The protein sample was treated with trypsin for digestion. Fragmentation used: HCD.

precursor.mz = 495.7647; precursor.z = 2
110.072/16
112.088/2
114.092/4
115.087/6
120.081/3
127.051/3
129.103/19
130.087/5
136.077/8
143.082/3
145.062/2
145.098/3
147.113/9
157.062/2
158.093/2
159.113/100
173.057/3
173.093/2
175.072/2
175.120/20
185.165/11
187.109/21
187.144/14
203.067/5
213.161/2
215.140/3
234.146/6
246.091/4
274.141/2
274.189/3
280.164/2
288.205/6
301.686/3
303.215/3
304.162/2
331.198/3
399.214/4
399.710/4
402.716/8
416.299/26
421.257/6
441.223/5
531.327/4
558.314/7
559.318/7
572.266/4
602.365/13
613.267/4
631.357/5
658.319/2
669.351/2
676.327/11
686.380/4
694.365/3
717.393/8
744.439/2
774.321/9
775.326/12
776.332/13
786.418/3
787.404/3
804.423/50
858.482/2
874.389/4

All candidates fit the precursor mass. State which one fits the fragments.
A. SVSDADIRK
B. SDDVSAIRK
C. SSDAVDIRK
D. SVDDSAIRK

Candidate A, SVSDADIRK.

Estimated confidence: very strong, 99%
Assignments:
159.113 a2
804.423 y7
416.299 y3
187.109 b2
129.103 y1-H2O
602.365 y5
147.113 y1
717.393 y6
402.716 y7++
203.067 internal SD
130.087 y1-NH3
531.327 y4
787.404 y7-NH3
786.418 y7-H2O
303.215 y2
301.686 y5++
175.072 internal SD-CO
112.088 imm. R-NH3
274.141 b3
Apparently also in the isolation window: MNIGSRPSK, 2+, precursor 495.26. Ions: y2 234.146, b2 246.091, y3 331.198, y6 631.357, y7 744.439, y8 858.482